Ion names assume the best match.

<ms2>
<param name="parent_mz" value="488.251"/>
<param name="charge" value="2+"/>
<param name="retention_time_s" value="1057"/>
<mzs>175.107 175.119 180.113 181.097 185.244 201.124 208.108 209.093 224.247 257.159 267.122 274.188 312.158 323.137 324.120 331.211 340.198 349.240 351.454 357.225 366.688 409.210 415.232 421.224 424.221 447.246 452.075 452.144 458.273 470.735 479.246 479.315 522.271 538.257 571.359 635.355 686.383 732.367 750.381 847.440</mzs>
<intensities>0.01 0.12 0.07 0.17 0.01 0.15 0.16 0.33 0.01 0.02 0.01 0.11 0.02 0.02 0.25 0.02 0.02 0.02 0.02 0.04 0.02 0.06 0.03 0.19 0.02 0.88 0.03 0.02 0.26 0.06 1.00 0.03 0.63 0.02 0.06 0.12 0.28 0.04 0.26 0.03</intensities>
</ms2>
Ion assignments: y1 +R 175.119; y2 +V 274.188; y3 +M[Oxidation] 421.224; y4 +T 522.271; y5 +L 635.355; y6 +D 750.381; y7 +P 847.440; y7++ 424.221; y2-NH3 257.159; y3-CH4SO 357.225; y4-CH4SO 458.273; y5-CH4SO 571.359; y6-CH4SO 686.383; y6-H2O 732.367; y6-H2O++ 366.688; b2-H2O 208.108; b2-NH3 209.093; b3-H2O 323.137; b3-NH3 324.120; p-H2O++ 479.246
Best hit: QPDLTM[Oxidation]VR 99%
Modifications: oxidation on M6
Elemental formula: C40H70N12O14S
Protein match: Gigaxonin (GAN, Q9H2C0)
Organism: Homo sapiens
Measured neutral mass: 974.487 Da
Order not fixed by the main ion series: none

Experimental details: The sample is from Homo sapiens. The enzyme used for digestion was trypsin. Ion dissociation was performed by HCD.